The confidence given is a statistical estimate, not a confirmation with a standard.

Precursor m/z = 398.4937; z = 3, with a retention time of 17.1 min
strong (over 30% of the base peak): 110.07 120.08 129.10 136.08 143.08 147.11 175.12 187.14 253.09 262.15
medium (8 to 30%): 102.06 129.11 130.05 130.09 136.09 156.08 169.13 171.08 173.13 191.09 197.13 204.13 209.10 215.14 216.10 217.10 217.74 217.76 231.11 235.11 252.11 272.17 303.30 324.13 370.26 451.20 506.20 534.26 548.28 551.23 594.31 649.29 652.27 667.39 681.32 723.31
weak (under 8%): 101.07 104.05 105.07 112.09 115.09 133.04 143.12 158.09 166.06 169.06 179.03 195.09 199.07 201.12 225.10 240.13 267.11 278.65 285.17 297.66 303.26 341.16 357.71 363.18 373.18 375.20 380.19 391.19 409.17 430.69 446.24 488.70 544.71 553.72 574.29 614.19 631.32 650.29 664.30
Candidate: SMDHATC[Carbamidomethyl]ESR
Confidence in the match: secure, 99%
Other candidates: none found
Formula: C44H72N16O19S2 | Theoretical neutral mass: 1192.4601 Da | Error: -0.7 ppm | Cleavages seen: 8 of 9 | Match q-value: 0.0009 | From protein: Disheveled-associated activator of morphogenesis 2 (DAAM2, Q86T65) | Taxon: Homo sapiens | Precursor neutral mass: 1192.459 Da | Order taken from the database: M2-D3
Ion assignments: 102.06 = immonium E, 104.05 = immonium M, 110.07 = immonium H, 112.09 = immonium R-NH3, 129.11 = immonium R, 133.04 = immonium C(cam), 158.09 = y1-NH3, 175.12 = y1, 191.09 = a2, 262.15 = y2, 267.11 = y4-H2O++, 324.13 = int DHA, 373.18 = y3-H2O, 391.19 = y3, 430.69 = y7++, 551.23 = y4, 553.72 = y9++, 652.27 = y5, 723.31 = y6

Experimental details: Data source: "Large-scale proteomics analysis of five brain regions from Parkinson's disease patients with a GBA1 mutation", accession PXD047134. Material from Homo sapiens was analysed. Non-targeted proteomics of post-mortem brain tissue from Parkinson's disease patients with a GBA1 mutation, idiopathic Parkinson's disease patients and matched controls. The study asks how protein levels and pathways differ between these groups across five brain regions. The sample: material: brain tissue; clinical group: control. The digestion used trypsin. Setup: Q Exactive HF, HCD.